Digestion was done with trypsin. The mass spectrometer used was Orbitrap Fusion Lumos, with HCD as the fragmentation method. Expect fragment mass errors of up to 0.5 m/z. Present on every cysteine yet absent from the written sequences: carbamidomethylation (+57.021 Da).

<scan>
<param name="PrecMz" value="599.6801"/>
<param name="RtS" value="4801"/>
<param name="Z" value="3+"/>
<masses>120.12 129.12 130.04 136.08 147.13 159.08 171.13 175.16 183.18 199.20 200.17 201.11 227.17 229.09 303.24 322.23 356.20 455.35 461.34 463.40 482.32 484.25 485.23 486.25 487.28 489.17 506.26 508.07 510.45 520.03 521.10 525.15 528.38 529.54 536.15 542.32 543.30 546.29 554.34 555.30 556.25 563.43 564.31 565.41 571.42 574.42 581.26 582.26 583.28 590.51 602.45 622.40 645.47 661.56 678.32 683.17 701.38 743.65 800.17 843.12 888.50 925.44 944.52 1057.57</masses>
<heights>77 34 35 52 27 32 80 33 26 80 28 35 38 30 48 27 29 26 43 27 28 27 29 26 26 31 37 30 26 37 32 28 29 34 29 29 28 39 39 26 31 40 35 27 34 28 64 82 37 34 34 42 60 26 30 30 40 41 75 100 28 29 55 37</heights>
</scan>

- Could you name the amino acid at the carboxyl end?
  Arginine (R).

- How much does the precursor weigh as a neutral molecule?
  1796.018 Da = 3 × (m/z − 1.00728).

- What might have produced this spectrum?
  VVLLEWLNEVLADKR 99%

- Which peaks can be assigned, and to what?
  175.16 = y(1), 303.24 = y(2), 489.17 = y(4), 602.45 = y(5), 701.38 = y(6), 944.52 = y(8), 1057.57 = y(9), 529.54 = y(9)++, 622.40 = y(10)++, 743.65 = y(12)++, 800.17 = y(13)++, 199.20 = b(2), 554.34 = b(5), 484.25 = b(8)++, 171.13 = a(2), 678.32 = y(11)-NH3++ or y(11)-H2O++, 159.08 = W immonium

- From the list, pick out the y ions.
  y1, y2, y4, y5, y6, y8, y9, y10, y12 and y13.

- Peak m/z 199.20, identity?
  m/z 199.20 is identified as b(2), representing the first 2 residues (VV), charge 1+.